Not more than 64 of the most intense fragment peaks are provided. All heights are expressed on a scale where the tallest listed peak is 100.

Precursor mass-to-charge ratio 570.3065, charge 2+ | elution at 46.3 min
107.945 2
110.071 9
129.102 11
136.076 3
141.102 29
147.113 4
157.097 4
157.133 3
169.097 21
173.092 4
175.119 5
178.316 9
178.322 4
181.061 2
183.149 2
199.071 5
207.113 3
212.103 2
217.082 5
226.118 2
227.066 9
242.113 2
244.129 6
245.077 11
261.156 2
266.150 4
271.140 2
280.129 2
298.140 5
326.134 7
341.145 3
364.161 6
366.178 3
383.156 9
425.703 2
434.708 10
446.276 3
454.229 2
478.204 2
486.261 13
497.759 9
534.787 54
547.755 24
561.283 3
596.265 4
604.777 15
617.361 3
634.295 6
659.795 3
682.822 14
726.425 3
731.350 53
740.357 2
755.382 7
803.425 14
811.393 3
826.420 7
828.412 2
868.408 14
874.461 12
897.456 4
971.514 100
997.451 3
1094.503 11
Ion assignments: a2 = 141.102, b2 = 169.097, y1 = 175.119, int(PAG) = 226.118, b3 = 266.150, y9 2+ = 486.261, y10 2+ = 534.787, y5 = 617.361, y7 = 803.425, y8 = 874.461, y9 = 971.514
Shortlist:
1) APPAGEELSLR (75%)
2) APPAGEELSIR (25%)
Measured neutral mass: 1138.598 Da

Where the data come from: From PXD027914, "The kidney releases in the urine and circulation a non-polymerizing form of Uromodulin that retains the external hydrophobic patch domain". The sample: organism: Homo sapiens; method: Orbitrap Fusion Lumos, trypsin digest, EThcD. Cleaved with trypsin. Fragmented using HCD.